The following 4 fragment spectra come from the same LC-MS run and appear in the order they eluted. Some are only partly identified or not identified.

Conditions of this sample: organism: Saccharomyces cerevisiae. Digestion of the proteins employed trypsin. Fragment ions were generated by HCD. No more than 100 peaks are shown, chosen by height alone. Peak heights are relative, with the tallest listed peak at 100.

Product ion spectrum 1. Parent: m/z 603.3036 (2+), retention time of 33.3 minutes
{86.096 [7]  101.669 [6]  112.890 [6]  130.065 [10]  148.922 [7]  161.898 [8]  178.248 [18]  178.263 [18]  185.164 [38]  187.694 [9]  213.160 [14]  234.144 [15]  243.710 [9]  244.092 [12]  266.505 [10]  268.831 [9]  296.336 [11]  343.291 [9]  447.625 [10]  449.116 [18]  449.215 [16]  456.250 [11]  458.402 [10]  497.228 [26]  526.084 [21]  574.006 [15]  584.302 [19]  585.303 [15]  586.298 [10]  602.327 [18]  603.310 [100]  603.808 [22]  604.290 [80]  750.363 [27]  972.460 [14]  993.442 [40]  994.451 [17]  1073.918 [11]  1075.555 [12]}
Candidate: IVNEASDKDSK - good
Formula: C49H84N14O21
Monoisotopic mass: 1204.5935 Da
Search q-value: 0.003
Peak identities: 234.144 y2; 750.363 y7; 993.442 y9; 497.228 y9++; 213.160 b2; 456.250 b4; 972.460 b9; 185.164 a2; 244.092 internal-NE; 86.096 imm. L/I; 994.451 y9 iso1

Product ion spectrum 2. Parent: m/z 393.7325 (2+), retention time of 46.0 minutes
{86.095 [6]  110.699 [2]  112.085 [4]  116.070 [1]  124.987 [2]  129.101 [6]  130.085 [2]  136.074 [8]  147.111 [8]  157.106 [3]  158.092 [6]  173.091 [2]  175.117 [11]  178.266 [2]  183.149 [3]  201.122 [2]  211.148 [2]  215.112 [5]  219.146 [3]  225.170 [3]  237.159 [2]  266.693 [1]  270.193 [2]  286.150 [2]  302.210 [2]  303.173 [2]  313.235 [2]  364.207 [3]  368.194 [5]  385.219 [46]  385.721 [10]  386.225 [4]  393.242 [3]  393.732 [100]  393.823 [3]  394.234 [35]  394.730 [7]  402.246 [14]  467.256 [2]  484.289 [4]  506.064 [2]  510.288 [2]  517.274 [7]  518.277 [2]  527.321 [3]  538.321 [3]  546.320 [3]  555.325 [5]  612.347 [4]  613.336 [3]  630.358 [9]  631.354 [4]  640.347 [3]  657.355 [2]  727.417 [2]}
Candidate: RLDVAGR - firm
Formula: C32H59N13O10
Monoisotopic mass: 785.4508 Da
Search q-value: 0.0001
Peak identities: 175.117 y1; 402.246 y4; 517.274 y5; 630.358 y6; 270.193 b2; 385.219 b3; 484.289 b4; 555.325 b5; 612.347 b6; 158.092 y1-NH3; 215.112 y2-NH3; 286.150 y3-NH3; 613.336 y6-NH3; 368.194 b3-NH3; 393.732 parent++; 86.095 imm. L/I; 386.225 b3 iso1; 394.234 parent++ iso1; 518.277 y5 iso1

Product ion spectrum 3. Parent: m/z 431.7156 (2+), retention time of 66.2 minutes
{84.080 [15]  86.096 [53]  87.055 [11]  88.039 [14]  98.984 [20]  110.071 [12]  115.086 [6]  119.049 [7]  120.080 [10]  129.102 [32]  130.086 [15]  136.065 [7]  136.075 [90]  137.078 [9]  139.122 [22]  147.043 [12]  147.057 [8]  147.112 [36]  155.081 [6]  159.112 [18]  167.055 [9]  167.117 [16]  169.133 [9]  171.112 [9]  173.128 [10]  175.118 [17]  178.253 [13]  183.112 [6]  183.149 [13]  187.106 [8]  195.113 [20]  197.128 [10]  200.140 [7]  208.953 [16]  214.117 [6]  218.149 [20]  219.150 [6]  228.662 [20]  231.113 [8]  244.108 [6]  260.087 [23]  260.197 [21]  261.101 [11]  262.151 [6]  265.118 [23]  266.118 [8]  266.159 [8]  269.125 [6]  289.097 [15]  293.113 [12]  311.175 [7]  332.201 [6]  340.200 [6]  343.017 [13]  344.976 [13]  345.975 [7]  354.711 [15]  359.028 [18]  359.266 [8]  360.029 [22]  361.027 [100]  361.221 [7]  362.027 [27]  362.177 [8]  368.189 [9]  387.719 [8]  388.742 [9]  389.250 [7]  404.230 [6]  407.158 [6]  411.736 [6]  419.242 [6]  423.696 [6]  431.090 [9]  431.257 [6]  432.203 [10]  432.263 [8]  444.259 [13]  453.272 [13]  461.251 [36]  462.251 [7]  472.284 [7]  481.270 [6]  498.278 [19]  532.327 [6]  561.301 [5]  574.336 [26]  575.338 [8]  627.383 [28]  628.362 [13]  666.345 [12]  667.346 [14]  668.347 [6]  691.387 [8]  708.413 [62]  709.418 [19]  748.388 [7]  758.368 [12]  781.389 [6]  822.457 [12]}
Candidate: NC[+71.0371]IGWAK - good
Peak identities: 147.112 y1; 218.149 y2; 404.230 y3; 461.251 y4; 574.336 y5; 748.388 y6; 289.097 b2; 129.102 y1-H2O; 130.086 y1-NH3; 200.140 y2-H2O; 87.055 a1; 261.101 a2; 84.080 imm. K-NH3; 86.096 imm. L/I; 219.150 y2 iso1; 462.251 y4 iso1; 575.338 y5 iso1

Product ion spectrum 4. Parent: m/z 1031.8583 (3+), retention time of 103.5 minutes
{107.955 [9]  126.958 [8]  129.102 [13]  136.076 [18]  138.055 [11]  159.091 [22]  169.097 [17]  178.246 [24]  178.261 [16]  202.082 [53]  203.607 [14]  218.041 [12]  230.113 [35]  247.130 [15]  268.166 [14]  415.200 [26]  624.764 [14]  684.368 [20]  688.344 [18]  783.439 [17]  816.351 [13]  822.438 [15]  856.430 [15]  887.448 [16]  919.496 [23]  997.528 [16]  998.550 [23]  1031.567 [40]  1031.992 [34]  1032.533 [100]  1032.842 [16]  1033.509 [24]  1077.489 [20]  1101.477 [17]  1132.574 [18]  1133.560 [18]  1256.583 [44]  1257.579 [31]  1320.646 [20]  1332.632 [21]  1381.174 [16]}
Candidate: SNMTSTNQHVRPPPILTSPNDFLNWVK - tentative
Peak identities: 1132.574 y9; 1320.646 y11; 822.438 y14++; 919.496 y16++; 997.528 y17++; 202.082 b2; 1256.583 b11; 887.448 b16++; 129.102 y1-H2O; 159.091 imm. W; 1257.579 b11 iso1